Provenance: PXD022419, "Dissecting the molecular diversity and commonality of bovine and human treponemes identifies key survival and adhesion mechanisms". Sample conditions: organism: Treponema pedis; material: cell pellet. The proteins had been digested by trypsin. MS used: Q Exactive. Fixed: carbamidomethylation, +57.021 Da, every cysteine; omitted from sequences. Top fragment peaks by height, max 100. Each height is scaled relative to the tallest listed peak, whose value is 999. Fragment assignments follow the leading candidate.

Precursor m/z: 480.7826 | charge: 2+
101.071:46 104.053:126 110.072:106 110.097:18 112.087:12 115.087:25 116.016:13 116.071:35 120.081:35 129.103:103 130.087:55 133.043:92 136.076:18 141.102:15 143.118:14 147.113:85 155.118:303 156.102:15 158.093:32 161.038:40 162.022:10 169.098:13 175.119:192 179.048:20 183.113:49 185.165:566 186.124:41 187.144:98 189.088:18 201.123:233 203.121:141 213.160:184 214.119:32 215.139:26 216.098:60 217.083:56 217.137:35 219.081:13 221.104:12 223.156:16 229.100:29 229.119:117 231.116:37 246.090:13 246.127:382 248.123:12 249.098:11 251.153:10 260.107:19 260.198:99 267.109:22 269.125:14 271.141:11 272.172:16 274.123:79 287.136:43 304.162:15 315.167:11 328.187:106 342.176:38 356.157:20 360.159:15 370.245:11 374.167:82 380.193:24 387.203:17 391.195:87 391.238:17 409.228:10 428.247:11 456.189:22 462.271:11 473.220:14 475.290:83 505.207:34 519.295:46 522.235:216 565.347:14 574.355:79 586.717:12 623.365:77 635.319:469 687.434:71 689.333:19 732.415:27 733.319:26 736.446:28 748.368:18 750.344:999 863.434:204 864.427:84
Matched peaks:
101.07  Imm-Q
129.10  y1-H2O
130.09  y1-NH3
133.04  a1
147.11  y1
246.13  a2
260.20  y2
274.12  b2
370.25  y3-H2O
387.20  b3
475.29  y4
574.36  y5
687.43  y6
Suggested sequence: CLLVSQLK - firm
Modifications: only the fixed ones
Calculated monoisotopic mass: 959.5474 Da
Precursor mass error: +3.4 ppm
Matched intensity: 17%
Bonds covered: 5 of 7
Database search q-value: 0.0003
Protein: Endonuclease/exonuclease/phosphatase familyprotein (TPE_0469, S5ZSB1)
Protein positions: 200-207
Precursor neutral mass: 959.551 Da
Further peaks fit a co-eluting peptide: VLDLMSER, 2+, precursor 481.75. Ions: y1 175.12, b2 213.16, y2 304.16, b3 328.19, y3 391.20, y4 522.24, y5 635.32, y6 750.34, y7 863.43